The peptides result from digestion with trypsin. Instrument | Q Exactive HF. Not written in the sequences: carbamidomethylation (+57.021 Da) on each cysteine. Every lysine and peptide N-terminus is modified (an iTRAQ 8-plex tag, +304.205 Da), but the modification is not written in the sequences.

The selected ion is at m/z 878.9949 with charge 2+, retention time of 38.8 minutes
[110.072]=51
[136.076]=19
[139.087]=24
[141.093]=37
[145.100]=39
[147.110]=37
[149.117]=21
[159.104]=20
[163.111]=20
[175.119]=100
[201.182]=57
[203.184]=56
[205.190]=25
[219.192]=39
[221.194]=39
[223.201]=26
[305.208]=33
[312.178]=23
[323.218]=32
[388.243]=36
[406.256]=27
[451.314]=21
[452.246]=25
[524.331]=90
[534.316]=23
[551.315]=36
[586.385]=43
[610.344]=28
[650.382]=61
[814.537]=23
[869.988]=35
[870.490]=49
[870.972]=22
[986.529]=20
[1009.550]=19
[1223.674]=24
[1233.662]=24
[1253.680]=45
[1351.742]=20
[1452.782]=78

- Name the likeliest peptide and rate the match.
  #1 TQTLEQIDVIHR (confidence 0.99)

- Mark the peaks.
  * 110.072 = imm. H
* 175.119 = y(1)
* 312.178 = y(2)
* 406.256 = b(1)
* 524.331 = y(4)
* 534.316 = b(2)
* 869.988 = prec-H2O²⁺
* 870.490 = prec-NH3²⁺
* 1009.550 = y(8)
* 1223.674 = y(10)
* 1233.662 = b(8)
* 1351.742 = y(11)

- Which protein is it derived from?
  Dipeptidase (C7M84_020850, A0A3R7P503), residues 141 to 152.

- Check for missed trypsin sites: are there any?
  Count: 0.

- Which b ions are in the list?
  b1, b2 and b8.